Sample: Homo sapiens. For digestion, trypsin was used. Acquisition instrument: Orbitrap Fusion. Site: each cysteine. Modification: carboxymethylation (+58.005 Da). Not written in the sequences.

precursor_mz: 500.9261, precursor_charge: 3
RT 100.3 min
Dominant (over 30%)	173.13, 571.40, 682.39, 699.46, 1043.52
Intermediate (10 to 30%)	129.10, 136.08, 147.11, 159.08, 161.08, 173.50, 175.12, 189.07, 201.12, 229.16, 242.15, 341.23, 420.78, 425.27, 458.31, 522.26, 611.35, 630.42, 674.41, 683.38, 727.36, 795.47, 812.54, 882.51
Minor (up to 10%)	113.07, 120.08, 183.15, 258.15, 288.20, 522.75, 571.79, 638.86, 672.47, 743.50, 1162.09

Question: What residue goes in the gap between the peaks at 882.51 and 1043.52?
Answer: The spacing of 161.01 matches cysteine (C) with carboxymethylation, whose residue mass is 161.01.

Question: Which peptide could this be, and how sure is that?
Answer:
  TVSAVCSLAWHIR	99%

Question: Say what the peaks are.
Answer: 173.13 a2, 1043.52 y8, 682.39 y5, 201.12 b2, 175.12 y1, 611.35 y4, 882.51 y7, 159.08 internal-SA, 425.27 y3, 522.26 y8++, 795.47 y6, 288.20 y2, 571.79 y9++, 258.15 internal-VSA